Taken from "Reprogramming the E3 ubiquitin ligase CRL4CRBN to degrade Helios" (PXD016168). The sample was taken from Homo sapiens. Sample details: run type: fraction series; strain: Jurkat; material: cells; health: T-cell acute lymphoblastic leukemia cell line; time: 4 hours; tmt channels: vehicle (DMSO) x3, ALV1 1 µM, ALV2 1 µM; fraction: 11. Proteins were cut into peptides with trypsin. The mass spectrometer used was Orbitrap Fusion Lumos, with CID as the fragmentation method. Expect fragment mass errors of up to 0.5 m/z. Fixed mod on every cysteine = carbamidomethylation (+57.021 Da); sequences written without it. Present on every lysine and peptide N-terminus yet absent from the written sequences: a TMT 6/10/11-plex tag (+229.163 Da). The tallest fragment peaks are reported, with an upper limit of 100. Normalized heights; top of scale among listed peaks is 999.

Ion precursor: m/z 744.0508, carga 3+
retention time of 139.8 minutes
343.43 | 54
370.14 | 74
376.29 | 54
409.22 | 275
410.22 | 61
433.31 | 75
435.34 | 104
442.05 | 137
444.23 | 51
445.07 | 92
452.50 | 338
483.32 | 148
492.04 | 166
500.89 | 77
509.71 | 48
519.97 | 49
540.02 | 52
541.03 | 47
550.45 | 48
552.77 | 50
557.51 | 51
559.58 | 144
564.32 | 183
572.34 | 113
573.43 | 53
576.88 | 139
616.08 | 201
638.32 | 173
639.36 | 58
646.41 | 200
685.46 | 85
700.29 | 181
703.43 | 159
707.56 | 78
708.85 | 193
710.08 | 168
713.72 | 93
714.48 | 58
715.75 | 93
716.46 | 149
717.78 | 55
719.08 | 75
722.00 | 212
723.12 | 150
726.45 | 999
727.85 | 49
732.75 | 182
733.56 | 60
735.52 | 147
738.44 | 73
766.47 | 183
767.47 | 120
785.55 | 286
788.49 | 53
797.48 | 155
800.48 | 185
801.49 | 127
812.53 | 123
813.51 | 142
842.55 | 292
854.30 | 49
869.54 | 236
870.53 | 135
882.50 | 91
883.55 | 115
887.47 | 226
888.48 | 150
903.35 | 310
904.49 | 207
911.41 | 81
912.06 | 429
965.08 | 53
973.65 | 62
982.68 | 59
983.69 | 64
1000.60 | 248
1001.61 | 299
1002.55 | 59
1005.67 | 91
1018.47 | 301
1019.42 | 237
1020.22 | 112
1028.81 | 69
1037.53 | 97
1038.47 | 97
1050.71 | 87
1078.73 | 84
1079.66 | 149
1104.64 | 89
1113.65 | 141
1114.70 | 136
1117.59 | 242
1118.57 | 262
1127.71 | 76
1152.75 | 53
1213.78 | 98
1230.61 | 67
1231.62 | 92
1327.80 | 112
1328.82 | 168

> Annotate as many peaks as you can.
[(409.22, "y3"), (410.22, "y3 13C"), (452.50, "y7++"), (509.71, "y8++"), (557.51, "b8++"), (559.58, "y9++"), (572.34, "b3"), (573.43, "b3 13C"), (616.08, "y10++"), (638.32, "y5"), (639.36, "y5 13C"), (685.46, "b4"), (766.47, "y6"), (800.48, "b5"), (869.54, "b6-H2O"), (870.53, "b6-H2O 13C"), (887.47, "b6"), (888.48, "b6 13C"), (903.35, "y7"), (904.49, "y7 13C"), (911.41, "b14++"), (1000.60, "b7"), (1018.47, "y8"), (1019.42, "y8 13C"), (1113.65, "b8"), (1117.59, "y9"), (1230.61, "y10"), (1327.80, "b10")]

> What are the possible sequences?
1) DINLDSIIVDHQNDSFR 99%

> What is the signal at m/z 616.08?
Peak at m/z 616.08, assigned y10++: the last 10 residues (IVDHQNDSFR), charge 2+.

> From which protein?
Cytochrome b5 reductase 4 (CYB5R4, Q7L1T6), residues 189 to 205.

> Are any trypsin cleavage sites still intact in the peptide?
No missed cleavages.